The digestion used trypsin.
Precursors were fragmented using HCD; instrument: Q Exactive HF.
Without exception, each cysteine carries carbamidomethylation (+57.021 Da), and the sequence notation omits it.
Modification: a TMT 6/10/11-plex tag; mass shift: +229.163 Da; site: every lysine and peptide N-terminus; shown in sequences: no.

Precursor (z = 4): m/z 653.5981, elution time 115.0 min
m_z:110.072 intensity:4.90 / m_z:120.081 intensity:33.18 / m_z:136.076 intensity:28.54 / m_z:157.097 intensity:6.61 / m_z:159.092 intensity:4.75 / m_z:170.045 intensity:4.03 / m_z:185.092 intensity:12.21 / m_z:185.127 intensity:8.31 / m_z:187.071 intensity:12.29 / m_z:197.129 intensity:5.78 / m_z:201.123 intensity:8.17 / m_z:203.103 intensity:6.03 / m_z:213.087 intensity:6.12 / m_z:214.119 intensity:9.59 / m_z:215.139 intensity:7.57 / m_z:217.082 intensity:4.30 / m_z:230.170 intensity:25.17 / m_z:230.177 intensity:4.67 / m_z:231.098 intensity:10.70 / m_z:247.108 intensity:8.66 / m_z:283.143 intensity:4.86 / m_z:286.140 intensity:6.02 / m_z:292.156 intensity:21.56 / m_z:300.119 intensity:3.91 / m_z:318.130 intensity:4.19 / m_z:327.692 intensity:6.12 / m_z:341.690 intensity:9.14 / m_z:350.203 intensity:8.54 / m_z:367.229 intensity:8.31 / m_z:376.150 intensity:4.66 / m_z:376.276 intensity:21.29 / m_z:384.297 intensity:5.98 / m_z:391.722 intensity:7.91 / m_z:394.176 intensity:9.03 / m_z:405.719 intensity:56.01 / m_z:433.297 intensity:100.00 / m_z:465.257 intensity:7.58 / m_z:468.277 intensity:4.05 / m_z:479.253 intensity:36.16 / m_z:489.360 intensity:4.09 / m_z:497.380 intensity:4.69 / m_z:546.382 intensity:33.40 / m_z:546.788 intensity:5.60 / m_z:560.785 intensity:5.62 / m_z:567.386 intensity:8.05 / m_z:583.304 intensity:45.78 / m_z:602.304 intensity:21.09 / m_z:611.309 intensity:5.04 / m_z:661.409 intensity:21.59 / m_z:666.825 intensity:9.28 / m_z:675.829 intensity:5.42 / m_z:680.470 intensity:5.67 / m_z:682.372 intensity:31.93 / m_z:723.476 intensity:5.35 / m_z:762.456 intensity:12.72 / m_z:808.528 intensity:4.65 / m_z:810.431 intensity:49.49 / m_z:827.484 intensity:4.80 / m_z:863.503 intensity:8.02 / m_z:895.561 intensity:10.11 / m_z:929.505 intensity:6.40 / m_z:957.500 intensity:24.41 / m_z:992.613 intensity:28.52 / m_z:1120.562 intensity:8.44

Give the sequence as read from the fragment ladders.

With a charge of 4+, the precursor at m/z 653.5981 amounts to 2610.363 Da as a neutral molecule.

y series, C-terminal residue first, counted from water plus a proton (19.018):
y1 376.276: +357.258 = K(+229.16)
y2 433.297: +57.021 = G
y3 546.382: +113.085 = L/I
y4 661.409: +115.027 = D
y5 762.456: +101.047 = T
y6 863.503: +101.047 = T
The gap from the last y ion to the whole peptide (MH+) is 1747.87, which corresponds to a gap, left open

b ladder (N-terminus first), start = proton (1.007):
b1 367.229: +366.222 = H with the terminal +229.16
b2 468.277: +101.048 = T
b3 583.304: +115.027 = D
b4 682.372: +99.068 = V
b5 810.431: +128.059 = Q
b6 957.500: +147.069 = F
b7 1120.562: +163.062 = Y

Given the precursor mass, the b ion at 1120.562 and the y ion at 863.503 break bonds that are 628.31 apart: a gap, left open

So far the sequence reads HTDVQFY<gap 628.31>TTDLGK, with masses in place of the unread parts. L = Leu or Ile.

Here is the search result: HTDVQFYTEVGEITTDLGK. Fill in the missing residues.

TEVGEI accounts for the 628.31 gap (calc. 628.307).
Total: 2610.358 Da calculated, 2610.363 Da from the precursor.

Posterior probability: 99%
Ions assigned: 433.297 (y2) | 405.719 (b5^2) | 810.431 (b5) | 583.304 (b3) | 479.253 (b6^2) | 546.382 (y3) | 120.081 (immonium F) | 682.372 (b4) | 136.076 (immonium Y) | 230.170 (intact tag) | 957.500 (b6) | 661.409 (y4) | 292.156 (b3^2) | 376.276 (y1) | 602.304 (b8-18^2) | 762.456 (y5) | 187.071 (int GE) | 185.092 (int TT-18) | 231.098 (int TE) | 666.825 (b9-18^2) | 341.690 (b4^2) | 1120.562 (b7) | 367.229 (b1) | 863.503 (y6) | 215.139 (int IT) | 157.097 (int VG) | 929.505 (a6) | 213.087 (int TE-18) | 203.103 (int TT) | 286.140 (int EVG) | 197.129 (int IT-18) | 560.785 (b7^2) | 675.829 (b9^2) | 611.309 (b8^2) | 110.072 (immonium H) | 217.082 (int TD) | 318.130 (int TTD) | 468.277 (b2) | 300.119 (int TTD-18)